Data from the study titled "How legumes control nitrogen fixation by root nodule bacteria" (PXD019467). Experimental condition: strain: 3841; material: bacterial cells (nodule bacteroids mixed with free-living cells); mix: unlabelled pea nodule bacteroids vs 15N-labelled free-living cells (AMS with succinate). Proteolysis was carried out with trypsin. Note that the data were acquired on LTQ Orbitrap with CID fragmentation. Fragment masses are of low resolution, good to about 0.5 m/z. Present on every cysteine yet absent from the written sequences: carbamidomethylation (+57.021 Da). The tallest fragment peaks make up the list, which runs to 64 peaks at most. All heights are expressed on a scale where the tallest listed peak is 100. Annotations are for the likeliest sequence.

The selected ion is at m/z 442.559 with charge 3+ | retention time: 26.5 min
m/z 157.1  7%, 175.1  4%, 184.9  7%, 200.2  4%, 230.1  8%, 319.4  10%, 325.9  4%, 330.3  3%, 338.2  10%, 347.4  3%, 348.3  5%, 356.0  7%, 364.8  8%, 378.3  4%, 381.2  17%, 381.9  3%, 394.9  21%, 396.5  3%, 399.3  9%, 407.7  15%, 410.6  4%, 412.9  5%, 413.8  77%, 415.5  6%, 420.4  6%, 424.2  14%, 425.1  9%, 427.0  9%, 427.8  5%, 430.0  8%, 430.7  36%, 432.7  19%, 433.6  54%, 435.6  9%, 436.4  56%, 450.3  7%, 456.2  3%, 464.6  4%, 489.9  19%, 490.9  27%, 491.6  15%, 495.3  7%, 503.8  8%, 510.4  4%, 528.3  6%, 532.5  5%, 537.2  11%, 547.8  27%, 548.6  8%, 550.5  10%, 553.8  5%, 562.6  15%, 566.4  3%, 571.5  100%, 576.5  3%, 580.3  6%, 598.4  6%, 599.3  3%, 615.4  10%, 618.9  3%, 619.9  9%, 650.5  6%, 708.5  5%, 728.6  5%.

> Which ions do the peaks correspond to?
175.1 -> y1+; 184.9 -> b2+; 348.3 -> b3+; 364.8 -> y6++; 381.2 -> y3-H2O+ or y9+++; 399.3 -> y3+; 413.8 -> y10+++; 433.6 -> y7++; 489.9 -> y8++; 528.3 -> y4+; 571.5 -> y9++; 598.4 -> b5+; 615.4 -> y5+; 619.9 -> y10++

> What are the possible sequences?
SPYIHLSESHR
Confidence in the match: very strong, 99%

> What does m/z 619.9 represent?
m/z 619.9 represents y10++, namely the last 10 residues (PYIHLSESHR), charge 2+.

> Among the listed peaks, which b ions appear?
b2, b3 and b5.

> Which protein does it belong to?
Epimerase/isomerase (pRL80084, Q1M9D3), residues 199 to 209.